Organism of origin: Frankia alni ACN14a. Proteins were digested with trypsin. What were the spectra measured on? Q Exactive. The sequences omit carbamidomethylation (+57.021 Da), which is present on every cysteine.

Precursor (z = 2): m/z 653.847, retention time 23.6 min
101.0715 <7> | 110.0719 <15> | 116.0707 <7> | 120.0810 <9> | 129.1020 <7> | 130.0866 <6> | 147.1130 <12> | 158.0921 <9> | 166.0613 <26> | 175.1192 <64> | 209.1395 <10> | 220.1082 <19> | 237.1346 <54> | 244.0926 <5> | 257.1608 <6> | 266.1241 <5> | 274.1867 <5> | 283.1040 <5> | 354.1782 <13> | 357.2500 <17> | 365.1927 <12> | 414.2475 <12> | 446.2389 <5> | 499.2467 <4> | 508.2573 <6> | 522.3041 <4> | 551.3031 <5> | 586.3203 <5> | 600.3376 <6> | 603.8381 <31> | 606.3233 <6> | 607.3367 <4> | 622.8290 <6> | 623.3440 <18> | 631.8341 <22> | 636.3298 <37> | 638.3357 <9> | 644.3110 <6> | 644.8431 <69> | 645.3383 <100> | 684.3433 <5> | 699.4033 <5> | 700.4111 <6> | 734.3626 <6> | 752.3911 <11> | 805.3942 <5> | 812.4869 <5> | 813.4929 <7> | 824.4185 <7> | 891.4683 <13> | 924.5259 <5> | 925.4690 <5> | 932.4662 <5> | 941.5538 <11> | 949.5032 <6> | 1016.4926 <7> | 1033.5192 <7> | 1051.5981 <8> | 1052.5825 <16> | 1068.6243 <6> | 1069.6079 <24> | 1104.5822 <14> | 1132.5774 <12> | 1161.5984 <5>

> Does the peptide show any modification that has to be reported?
None.

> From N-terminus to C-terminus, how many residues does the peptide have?
12 residues in total.

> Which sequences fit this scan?
QGGGVRETFTVR
Match confidence: near certain
Next best: none

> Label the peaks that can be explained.
101.0715 = a1; 120.0810 = imm F; 158.0921 = a2; 175.1192 = y1; 257.1608 = y2-NH3; 274.1867 = y2; 283.1040 = b4-NH3; 446.2389 = y7-NH3²⁺; 508.2573 = b10-H2O²⁺; 522.3041 = y4; 606.3233 = y5-NH3; 623.3440 = y5; 644.8431 = parent-H2O²⁺; 645.3383 = parent-NH3²⁺; 684.3433 = b7; 752.3911 = y6; 891.4683 = y7-NH3; 932.4662 = b9; 1016.4926 = b10-NH3; 1033.5192 = b10; 1104.5822 = y10-NH3; 1132.5774 = b11; 1161.5984 = y11-NH3
Probable co-eluting peptide: VHQQLVNEPLK (2+), giving 147.1130 = y1; 237.1346 = b2; 357.2500 = y3; 365.1927 = b3; 600.3376 = y5; 699.4033 = y6; 812.4869 = y7